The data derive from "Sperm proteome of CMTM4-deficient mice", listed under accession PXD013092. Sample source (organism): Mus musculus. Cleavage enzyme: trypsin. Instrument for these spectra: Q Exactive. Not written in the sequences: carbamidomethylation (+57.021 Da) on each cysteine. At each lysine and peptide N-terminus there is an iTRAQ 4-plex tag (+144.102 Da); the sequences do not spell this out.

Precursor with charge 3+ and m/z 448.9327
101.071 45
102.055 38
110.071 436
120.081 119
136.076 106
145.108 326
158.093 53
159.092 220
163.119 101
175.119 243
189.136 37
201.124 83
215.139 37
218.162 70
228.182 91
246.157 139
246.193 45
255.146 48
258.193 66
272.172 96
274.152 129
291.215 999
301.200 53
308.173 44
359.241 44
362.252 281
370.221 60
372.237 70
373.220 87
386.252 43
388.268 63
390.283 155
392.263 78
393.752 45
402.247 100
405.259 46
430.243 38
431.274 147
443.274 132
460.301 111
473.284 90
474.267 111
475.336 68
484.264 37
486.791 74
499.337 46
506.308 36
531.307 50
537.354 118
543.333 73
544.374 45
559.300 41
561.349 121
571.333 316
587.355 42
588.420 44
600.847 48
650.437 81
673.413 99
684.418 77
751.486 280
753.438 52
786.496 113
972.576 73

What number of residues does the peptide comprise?
It has 8 residues.

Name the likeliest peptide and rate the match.
  EVWLEKPR | confident

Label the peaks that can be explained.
{"y1": 175.119, "y2": 272.172, "y3": 544.374, "y4": 673.413, "y5": 786.496, "y5++": 393.752, "y6": 972.576, "y6++": 486.791, "b1": 274.152, "b2": 373.220, "b3": 559.300, "y1-NH3": 158.093, "y2-NH3": 255.146, "a1": 246.157, "a3": 531.307, "imm(E)": 102.055, "imm(W)": 159.092, "tag ion": 145.108}

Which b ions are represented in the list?
b1, b2 and b3.

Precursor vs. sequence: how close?
Taking 448.9341 as the calculated m/z, the error equals -3.1 ppm.